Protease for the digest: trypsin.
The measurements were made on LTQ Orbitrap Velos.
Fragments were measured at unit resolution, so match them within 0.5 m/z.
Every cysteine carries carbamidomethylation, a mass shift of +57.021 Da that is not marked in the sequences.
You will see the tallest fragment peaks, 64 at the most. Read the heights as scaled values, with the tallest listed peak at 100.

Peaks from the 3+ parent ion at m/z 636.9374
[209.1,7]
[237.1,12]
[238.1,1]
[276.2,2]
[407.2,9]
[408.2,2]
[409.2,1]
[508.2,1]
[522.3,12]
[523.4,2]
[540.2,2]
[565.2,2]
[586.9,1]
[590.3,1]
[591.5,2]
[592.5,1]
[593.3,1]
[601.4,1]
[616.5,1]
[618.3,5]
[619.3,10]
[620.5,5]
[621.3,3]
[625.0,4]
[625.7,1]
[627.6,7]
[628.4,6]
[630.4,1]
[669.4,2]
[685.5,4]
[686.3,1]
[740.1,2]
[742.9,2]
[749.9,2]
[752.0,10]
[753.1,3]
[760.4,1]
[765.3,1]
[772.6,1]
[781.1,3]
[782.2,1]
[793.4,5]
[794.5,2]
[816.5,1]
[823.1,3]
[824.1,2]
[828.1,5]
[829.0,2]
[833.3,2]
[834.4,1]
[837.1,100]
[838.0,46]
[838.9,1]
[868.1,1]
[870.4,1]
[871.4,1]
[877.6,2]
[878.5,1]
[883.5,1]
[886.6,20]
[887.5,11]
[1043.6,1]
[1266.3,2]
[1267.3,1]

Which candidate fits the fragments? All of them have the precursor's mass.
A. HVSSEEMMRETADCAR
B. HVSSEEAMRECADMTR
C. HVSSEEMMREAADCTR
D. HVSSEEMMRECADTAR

B (HVSSEEAMRECADMTR).

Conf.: 0.99
Annotation: y3 = 407.2, y4 = 522.3, y13 2+ = 793.4, y14 2+ = 837.1, y15 2+ = 886.6, b2 = 237.1, b13 2+ = 752.0, a2 = 209.1, y3 isotope = 408.2, y4 isotope = 523.4